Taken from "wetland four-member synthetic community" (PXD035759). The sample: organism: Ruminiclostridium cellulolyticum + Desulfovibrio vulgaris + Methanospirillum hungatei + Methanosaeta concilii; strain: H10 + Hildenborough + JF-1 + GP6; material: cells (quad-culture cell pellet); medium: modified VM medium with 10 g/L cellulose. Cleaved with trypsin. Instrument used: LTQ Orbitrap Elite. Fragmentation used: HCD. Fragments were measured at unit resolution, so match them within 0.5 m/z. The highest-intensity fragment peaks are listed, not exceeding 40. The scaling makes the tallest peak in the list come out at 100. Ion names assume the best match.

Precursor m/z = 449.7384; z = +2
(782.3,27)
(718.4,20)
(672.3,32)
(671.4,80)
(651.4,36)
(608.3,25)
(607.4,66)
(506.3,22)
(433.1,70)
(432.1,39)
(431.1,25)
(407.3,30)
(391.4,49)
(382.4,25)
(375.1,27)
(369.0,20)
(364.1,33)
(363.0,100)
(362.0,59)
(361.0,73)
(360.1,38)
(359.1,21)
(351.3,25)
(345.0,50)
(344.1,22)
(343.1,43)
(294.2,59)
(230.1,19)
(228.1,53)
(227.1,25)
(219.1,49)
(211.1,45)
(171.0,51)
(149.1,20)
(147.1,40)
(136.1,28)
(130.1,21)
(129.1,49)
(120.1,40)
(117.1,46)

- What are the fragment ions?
  147.1 -> y1, 294.2 -> y2, 407.3 -> y3, 671.4 -> y5, 228.1 -> b2, 129.1 -> y1-H2O, 782.3 -> y6-NH3, 136.1 -> imm. Y, 672.3 -> y5 isotope

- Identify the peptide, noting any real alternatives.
  1. VQTYLM(+15.99)K (prob. 98%)

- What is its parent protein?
  Peptidoglycan-binding domain 1 protein (Ccel_2188, B8I4M6, Ruminiclostridium cellulolyticum), residues 332 to 338.